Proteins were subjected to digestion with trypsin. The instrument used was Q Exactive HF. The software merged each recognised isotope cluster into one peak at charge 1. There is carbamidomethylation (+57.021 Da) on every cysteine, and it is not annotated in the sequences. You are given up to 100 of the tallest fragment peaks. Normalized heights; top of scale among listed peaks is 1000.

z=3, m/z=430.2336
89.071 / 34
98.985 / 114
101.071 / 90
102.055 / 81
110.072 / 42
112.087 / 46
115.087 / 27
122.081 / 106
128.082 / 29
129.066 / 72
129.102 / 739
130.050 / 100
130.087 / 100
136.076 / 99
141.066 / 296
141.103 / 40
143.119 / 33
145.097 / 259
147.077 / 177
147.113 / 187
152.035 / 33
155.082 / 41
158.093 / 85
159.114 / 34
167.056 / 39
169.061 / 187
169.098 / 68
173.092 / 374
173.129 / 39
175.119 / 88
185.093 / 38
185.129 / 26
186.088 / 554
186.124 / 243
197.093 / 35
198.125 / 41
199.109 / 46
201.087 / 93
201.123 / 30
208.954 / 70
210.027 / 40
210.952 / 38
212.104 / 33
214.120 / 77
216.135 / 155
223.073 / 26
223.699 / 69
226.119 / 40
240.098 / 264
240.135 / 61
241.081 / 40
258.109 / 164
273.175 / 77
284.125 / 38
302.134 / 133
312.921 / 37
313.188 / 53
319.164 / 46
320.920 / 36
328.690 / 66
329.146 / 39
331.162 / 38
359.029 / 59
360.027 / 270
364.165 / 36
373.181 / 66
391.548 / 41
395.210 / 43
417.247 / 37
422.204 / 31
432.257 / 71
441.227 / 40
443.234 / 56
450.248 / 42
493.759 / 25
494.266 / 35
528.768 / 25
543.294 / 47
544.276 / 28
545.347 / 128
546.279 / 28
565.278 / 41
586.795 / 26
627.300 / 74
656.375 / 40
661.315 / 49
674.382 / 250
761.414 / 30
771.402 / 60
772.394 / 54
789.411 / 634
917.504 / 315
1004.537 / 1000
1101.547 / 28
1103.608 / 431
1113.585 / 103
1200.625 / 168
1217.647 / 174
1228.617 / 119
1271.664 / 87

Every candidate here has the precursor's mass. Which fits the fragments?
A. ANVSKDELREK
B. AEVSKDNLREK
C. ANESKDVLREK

A

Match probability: 99%
Assignments: y8 1004.537 | y1-H2O 129.102 | y6 789.411 | b2 186.088 | y9 1103.608 | y7 917.504 | y5 674.382 | internal NV-CO 186.124 | y1 147.113 | b2-NH3 169.061 | y10 1217.647 | y10-NH3 1200.625 | internal SK 216.135 | y4 545.347 | y1-NH3 130.087 | a2 158.093 | immonium E 102.055 | y4^2+ 273.175 | internal NV 214.120 | y3 432.257 | y5-H2O^2+ 328.690 | y6-H2O 771.402 | y6-NH3 772.394 | y9-H2O^2+ 543.294 | immonium R-NH3 112.087 | y6^2+ 395.210 | y7-H2O^2+ 450.248 | internal SK-H2O 198.125 | y5-H2O 656.375 | internal SKD 331.162 | b7-NH3^2+ 364.165 | y8-NH3^2+ 494.266